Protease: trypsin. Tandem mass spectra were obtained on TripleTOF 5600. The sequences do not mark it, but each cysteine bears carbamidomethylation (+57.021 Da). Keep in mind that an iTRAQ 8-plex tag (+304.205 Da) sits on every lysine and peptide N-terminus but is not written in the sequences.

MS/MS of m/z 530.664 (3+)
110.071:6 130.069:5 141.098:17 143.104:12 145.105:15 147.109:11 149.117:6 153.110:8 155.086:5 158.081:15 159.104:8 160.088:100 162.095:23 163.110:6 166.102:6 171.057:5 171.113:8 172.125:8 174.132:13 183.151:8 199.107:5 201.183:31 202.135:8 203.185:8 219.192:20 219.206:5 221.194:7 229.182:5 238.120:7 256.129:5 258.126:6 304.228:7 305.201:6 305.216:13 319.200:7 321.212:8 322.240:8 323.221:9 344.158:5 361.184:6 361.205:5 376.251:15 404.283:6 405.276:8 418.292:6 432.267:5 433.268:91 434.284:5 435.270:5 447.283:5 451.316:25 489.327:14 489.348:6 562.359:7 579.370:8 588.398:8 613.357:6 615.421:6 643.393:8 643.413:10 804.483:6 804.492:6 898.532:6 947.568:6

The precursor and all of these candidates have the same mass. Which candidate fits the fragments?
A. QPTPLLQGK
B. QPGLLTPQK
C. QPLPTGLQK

QPLPTGLQK, listed as C. Matched b and y fragment ions: 3 for A, 3 for B and 6 for C.

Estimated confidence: fairly confident
Fragment ions: int PTG 256.13, a1+ 405.28, b1+ 433.27, y1-NH3+ 434.28, y1+ 451.32, y2-NH3+ 562.36, y2+ 579.37, a3+ 615.42, b3+ 643.41, b6+ 898.53, y6+ 947.57